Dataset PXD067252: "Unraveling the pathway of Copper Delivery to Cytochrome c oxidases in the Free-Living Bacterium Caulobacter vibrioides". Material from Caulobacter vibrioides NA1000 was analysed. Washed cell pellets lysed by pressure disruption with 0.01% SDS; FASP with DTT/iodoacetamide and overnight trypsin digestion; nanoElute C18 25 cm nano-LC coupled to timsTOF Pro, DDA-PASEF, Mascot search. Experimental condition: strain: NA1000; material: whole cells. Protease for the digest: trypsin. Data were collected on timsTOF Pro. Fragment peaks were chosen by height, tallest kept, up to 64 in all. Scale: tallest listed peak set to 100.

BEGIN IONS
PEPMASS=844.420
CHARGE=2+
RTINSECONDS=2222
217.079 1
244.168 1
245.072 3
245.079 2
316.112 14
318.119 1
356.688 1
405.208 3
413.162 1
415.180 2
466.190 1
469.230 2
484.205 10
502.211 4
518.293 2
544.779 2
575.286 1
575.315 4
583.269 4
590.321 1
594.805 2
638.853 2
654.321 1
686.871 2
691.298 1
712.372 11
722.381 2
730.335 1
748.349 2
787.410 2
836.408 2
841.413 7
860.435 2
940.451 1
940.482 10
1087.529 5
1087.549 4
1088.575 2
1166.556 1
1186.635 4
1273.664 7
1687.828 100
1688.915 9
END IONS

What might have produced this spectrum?
DEAVSVFVEHGLTER
Confidence in the match: 0.99

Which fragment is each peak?
  217.08 a2+
  245.08 b2+
  316.11 b3+
  405.21 y3+
  415.18 b4+
  484.21 b5-H2O+
  502.21 b5+
  518.29 y4+
  575.32 y5+
  583.27 b6-H2O+
  686.87 y12++
  712.37 y6+
  722.38 y13++
  730.34 b7-H2O+
  748.35 b7+
  841.41 y7+
  940.48 y8+
  1087.55 y9+
  1273.66 y11+
  1687.83 parent+

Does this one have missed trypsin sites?
Zero missed sites.